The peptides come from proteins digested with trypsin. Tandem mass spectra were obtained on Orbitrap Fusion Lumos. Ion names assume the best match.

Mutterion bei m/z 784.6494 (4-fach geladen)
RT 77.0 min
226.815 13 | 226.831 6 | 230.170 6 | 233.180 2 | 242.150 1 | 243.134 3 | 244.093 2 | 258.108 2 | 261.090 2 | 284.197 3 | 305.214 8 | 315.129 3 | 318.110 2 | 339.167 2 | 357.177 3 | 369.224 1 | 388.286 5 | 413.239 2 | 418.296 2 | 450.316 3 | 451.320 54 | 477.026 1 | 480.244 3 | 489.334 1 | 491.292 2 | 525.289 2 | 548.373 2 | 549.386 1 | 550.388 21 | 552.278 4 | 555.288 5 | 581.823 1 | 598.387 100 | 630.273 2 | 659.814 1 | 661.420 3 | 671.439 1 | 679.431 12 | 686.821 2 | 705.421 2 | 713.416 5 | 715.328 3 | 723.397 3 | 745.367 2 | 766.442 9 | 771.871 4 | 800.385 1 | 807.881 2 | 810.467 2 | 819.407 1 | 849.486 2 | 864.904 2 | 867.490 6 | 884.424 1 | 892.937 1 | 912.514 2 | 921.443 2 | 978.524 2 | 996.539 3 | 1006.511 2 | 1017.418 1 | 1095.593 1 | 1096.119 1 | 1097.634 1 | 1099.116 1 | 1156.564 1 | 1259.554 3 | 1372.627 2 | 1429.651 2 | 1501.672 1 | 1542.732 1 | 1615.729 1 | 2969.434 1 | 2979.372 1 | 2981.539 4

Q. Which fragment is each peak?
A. 284.197 (b3); 305.214 (intact tag); 315.129 (internal QEG); 318.110 (internal EGM); 357.177 (internal DQL); 413.239 (b4); 451.320 (y1); 550.388 (y2); 661.420 (y3-H2O); 679.431 (y3); 715.328 (b13++); 771.871 (b14++); 810.467 (y4); 819.407 (b15-H2O++); 849.486 (y5-H2O); 867.490 (y5); 884.424 (b16-NH3++); 892.937 (b16++); 978.524 (y6-H2O); 996.539 (y6); 1006.511 (b18++); 1429.651 (b13); 1542.732 (b14)

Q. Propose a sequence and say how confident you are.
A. AVIESENSAERDQLLENLQEGMEVK[TMTpro]
Posterior probability: 0.99